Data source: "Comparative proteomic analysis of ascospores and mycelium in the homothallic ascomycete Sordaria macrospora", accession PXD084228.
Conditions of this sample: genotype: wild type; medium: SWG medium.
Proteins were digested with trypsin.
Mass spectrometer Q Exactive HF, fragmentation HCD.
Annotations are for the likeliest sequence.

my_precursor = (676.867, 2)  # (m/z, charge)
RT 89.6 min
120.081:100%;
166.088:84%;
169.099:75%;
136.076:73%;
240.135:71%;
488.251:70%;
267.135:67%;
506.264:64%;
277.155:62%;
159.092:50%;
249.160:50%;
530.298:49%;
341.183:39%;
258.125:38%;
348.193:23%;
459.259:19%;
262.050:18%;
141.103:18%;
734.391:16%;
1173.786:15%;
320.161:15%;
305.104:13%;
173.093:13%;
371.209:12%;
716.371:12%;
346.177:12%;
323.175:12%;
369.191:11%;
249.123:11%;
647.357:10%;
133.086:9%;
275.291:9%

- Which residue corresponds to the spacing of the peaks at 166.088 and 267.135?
  They sit 101.047 apart, and that matches threonine (T) (residue mass 101.048).

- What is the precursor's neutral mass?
  Mass (neutral) 1351.719 Da, computed as (m/z − 1.00728) × 2.

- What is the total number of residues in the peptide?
  The peptide is 12 residues long.

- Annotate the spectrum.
  166.088: y1, 267.135: y2, 506.264: y5, 277.155: b2, 348.193: b3, 647.357: b5, 734.391: b6, 249.123: y2-H2O, 320.161: y3-H2O, 488.251: y5-H2O, 716.371: b6-H2O, 249.160: a2, 141.103: PA-CO internal, 169.099: PA internal, 173.093: AT internal, 240.135: PAA internal, 258.125: AW internal, 341.183: PAAT internal, 371.209: LAW internal, 120.081: imm F, 136.076: imm Y, 159.092: imm W

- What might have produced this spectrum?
  YLAWLSIPAATF
Conf.: secure, 99%

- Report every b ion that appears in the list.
  b2, b3, b5 and b6.

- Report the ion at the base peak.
  It is imm F at m/z 120.081: the immonium ion of phenylalanine.

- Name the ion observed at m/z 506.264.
  The peak at m/z 506.264 is the ion y5, which here means the last 5 residues (PAATF), charge 1+.

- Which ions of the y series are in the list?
  y1, y2 and y5.